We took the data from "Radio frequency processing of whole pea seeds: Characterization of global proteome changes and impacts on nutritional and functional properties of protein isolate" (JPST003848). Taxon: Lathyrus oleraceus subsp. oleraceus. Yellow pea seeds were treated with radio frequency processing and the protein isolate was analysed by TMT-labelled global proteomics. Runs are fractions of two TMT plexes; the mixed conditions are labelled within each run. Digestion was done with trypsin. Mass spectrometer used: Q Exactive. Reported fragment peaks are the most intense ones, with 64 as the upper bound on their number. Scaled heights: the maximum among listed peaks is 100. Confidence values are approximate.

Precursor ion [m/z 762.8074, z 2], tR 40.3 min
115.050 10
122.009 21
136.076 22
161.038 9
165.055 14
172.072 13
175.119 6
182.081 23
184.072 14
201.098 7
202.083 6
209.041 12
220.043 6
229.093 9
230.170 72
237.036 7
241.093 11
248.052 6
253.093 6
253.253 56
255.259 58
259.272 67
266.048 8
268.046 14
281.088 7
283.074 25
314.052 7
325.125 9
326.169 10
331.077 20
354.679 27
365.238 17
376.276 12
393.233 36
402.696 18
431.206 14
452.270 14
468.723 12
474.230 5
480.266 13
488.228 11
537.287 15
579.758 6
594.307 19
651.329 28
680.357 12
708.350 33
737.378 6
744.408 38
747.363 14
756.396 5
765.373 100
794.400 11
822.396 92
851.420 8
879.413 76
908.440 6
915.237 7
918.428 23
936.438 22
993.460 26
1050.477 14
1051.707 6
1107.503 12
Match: [+229.1629]-YSGGGGGGGGGGGSC[+45.9877]Y (fairly confident, 90%)
Protein match: Uncharacterized protein (KIW84_073946, A0A9D4VQJ5) | Organism: Pisum sativum | Observed mass: 1523.600 Da
Ions assigned: 182.08: y1; 331.08: y2; 393.23: b1; 480.27: b2; 537.29: b3; 594.31: b4; 651.33: b5; 708.35: b6; 765.37: b7; 822.40: b8; 879.41: b9; 936.44: b10; 993.46: b11; 1050.48: b12; 1107.50: b13; 747.36: b7-18; 918.43: b10-18; 365.24: a1; 452.27: a2; 680.36: a6; 737.38: a7; 794.40: a8; 851.42: a9; 908.44: a10; 115.05: GG internal; 172.07: GGG internal; 184.07: SGG-18 internal; 202.08: SGG internal; 209.04: SC[+45.9877]-28 internal; 229.09: GGGG internal; 237.04: SC[+45.9877] internal; 136.08: imm. Y; 230.17: tag ion